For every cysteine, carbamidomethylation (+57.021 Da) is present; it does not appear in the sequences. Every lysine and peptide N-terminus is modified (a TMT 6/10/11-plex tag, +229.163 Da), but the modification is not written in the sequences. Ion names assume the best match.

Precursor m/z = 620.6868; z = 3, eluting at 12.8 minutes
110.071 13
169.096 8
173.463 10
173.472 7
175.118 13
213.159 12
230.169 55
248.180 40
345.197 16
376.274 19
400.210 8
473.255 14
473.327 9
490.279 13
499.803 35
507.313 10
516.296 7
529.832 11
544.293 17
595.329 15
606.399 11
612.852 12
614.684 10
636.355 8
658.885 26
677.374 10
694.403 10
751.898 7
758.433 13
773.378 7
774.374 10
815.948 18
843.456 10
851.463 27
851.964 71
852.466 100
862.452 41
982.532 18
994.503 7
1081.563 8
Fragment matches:
| m/z | ion |
|---|---|
| 376.274 | y1 +K |
| 507.313 | y2 +M |
| 636.355 | y3 +E |
| 862.452 | y5 +PE |
| 658.885 | y7^2 +PK |
| 694.403 | y8^2 +A |
| 758.433 | y9^2 +Q |
| 345.197 | b1 +D |
| 473.255 | b2 +Q |
| 544.293 | b3 +A |
| 499.803 | b5^2 +PK |
| 612.852 | b7^2 +PE |
| 677.374 | b8^2 +E |
| 516.296 | a3 |
| 614.684 | p-18^3 |
| 230.169 | cleaved tag |
Proposed peptide: DQAPKPEEMK [near certain]
Modifications: only the fixed ones
Matched intensity: 40%
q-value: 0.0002
Species: Chaetomium thermophilum
Residues the ladder does not order: P4-K5, P6-E7

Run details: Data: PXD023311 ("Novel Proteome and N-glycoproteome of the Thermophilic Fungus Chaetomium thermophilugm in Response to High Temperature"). The biological material was derived from Thermochaetoides thermophila. Sample conditions: strain: CGMCC 3.17990; material: mycelium; medium: CCM medium; time: 3 days growth; temperature: 30, 50 and 55 °C mixed in one TMT set; fraction: 9. The peptides result from digestion with trypsin. The instrument was Q Exactive Plus, and the fragmentation method was HCD.